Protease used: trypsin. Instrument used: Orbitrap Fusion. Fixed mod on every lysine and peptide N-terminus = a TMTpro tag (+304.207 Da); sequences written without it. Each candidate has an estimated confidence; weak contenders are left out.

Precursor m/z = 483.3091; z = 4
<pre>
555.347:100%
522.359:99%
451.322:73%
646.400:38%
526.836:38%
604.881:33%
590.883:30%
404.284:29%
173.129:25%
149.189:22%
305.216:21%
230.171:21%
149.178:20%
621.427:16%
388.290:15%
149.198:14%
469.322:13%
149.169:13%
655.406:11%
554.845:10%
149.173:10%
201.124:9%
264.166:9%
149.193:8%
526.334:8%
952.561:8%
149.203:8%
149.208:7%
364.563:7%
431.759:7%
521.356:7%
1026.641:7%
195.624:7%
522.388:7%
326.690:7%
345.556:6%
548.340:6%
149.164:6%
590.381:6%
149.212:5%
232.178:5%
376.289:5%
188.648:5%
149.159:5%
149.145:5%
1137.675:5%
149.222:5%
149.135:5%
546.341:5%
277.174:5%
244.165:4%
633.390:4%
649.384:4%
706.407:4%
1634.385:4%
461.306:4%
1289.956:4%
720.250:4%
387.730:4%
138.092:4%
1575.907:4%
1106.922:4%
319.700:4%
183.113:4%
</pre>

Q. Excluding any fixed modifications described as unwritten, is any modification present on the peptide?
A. None.

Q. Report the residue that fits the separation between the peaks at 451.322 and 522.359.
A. The interval measures 71.037 and matches alanine (A), residue mass 71.037.

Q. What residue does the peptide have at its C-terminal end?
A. Lysine (K)

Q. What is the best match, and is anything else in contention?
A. VTKDGVTVAK
ID confidence: secure

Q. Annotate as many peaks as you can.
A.
173.129  int VT-CO
183.113  int VT-H2O
201.124  int VT
305.216  cleaved tag
376.289  a1
404.284  b1
451.322  y1
469.322  b3^2+
522.359  y2
526.836  b4^2+
546.341  b5-H2O^2+
548.340  int KD
555.347  b5^2+
604.881  b6^2+
621.427  y3
646.400  b7-H2O^2+
649.384  int TKD
655.406  b7^2+
706.407  int TKDG

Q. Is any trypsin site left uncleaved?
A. The sequence shows 1: after K3.